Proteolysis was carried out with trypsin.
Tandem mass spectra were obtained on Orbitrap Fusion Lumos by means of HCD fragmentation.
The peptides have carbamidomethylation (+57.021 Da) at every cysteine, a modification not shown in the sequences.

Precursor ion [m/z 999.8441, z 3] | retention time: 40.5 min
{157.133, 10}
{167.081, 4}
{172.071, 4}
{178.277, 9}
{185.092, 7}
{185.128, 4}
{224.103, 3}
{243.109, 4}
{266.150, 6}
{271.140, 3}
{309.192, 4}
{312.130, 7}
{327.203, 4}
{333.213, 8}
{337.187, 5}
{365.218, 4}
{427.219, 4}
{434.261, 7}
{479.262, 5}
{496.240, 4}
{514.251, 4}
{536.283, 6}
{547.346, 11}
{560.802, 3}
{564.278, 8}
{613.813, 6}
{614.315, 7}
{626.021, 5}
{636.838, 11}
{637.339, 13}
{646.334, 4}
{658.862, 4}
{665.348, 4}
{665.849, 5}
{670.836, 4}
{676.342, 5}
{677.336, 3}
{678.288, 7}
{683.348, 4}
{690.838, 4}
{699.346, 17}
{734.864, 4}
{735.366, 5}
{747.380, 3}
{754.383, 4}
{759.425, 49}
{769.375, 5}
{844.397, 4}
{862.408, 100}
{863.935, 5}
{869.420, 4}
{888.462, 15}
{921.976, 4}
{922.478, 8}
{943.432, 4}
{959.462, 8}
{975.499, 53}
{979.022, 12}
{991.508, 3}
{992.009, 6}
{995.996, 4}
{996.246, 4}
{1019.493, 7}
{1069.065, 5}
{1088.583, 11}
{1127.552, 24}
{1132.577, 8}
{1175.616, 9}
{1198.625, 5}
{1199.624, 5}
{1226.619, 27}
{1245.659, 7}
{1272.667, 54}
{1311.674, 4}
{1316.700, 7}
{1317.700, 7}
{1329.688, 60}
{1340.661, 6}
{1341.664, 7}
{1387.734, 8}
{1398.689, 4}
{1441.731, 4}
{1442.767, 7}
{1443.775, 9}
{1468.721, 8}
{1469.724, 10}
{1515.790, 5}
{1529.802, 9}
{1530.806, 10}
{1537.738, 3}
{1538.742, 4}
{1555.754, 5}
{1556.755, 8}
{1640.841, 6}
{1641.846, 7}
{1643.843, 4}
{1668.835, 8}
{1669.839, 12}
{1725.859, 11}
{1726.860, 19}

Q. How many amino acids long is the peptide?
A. A total of 30 residues.

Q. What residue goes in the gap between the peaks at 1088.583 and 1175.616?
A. The peaks are 87.033 apart, matching serine (S) with residue mass 87.032.

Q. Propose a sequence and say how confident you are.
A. AISMSRTDPPAVNGASLGPSISEPDLTSVK
Match confidence: 0.99

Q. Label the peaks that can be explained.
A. a(2) = 157.133, internal-PS-H2O = 167.081, internal-NG = 172.071, internal-PS = 185.092, b(2) = 185.128, internal-NGA = 243.109, internal-PPA = 266.150, internal-VNG = 271.140, y(3) = 333.213, internal-PPAV = 365.218, internal-ISEP = 427.219, y(4) = 434.261, internal-PPAVN = 479.262, internal-PSISE = 514.251, y(10)-NH3++ = 536.283, y(5) = 547.346, b(11)++ = 564.278, b(12)++ = 613.813, b(12)++ M+1 = 614.315, y(12)++ = 636.838, y(12)++ M+1 = 637.339, b(6) = 646.334, y(13)++ = 665.348, y(13)++ M+1 = 665.849, b(13)++ = 670.836, b(14)-NH3++ = 690.838, b(14)++ = 699.346, b(15)++ = 734.864, b(15)++ M+1 = 735.366, b(7) = 747.380, y(7) = 759.425, b(16)-H2O++ = 769.375, b(8)-H2O = 844.397, b(8) = 862.408, y(8) = 888.462, b(9) = 959.462, y(9) = 975.499, y(10) = 1088.583, b(11) = 1127.552, y(11) = 1175.616, a(12) = 1198.625, a(12) M+1 = 1199.624, b(12) = 1226.619, y(12) = 1272.667, y(13)-H2O = 1311.674, y(13) = 1329.688, b(13) = 1340.661, b(13) M+1 = 1341.664, y(28)-NH3++ = 1398.689, y(14) = 1442.767, y(14) M+1 = 1443.775, b(15) = 1468.721, b(15) M+1 = 1469.724, y(15) = 1529.802, y(15) M+1 = 1530.806, b(16)-H2O = 1537.738, b(16)-H2O M+1 = 1538.742, b(16) = 1555.754, b(16) M+1 = 1556.755, y(17)-NH3 = 1640.841, y(17)-NH3 M+1 = 1641.846, b(17) = 1668.835, b(17) M+1 = 1669.839, b(18) = 1725.859, b(18) M+1 = 1726.860